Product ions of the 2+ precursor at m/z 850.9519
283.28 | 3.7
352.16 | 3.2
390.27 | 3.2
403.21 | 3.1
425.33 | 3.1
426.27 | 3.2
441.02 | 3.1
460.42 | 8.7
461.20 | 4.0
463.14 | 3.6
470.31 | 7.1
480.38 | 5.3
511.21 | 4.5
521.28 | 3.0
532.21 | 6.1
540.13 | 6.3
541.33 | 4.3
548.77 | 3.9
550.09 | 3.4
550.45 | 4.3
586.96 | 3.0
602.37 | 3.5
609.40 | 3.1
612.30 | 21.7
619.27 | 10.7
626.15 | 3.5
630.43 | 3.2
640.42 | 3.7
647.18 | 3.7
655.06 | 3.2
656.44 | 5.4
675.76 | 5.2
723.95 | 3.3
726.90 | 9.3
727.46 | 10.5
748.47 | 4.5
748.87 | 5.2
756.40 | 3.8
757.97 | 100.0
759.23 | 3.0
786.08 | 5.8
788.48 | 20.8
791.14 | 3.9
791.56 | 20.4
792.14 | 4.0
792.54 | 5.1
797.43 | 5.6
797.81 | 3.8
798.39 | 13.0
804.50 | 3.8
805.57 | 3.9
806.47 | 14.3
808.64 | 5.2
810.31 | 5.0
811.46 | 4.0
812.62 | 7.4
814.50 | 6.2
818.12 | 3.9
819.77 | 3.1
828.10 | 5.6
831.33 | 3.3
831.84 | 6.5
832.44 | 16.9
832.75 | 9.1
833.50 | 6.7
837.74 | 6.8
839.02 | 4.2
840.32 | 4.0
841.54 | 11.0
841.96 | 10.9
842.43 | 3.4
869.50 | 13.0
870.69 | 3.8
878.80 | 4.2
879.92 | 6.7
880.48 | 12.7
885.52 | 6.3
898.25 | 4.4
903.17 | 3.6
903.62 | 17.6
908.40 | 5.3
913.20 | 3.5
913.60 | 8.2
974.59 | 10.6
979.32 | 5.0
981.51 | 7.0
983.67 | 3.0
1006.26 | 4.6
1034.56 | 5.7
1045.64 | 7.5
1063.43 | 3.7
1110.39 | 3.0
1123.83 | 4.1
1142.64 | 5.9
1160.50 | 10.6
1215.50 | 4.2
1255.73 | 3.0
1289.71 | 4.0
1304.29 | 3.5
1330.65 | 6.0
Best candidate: SVPKEDAAN[+0.9840]GTAVSLIK
ID confidence: high, 99%
Other candidates: n/a
PTMs: deamidation on N9 | Calculated mass: 1699.8992 Da | Backbone bonds with an ion: 9 of 16 | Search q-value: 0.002
Annotation:
mz,ion
460.42,y4
630.43,y6
788.48,y8
903.62,y9
974.59,y10
1045.64,y11
1160.50,y12
1289.71,y13
757.97,y15^2+
656.44,b6
727.46,b7
798.39,b8
913.60,b9
612.30,y6-18 or b13-18^2+
841.96,p-18^2+

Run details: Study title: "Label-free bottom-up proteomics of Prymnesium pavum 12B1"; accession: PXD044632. Species sampled: Prymnesium parvum. Conditions of this sample: strain: 12B1; material: lyophilized cell pellet; extract: tryptic peptides (urea/SDS lysate). The digestion used trypsin. Fragmentation was carried out by CID, with Orbitrap Fusion as the instrument. The fragment scans are low resolution (about ±0.5 m/z).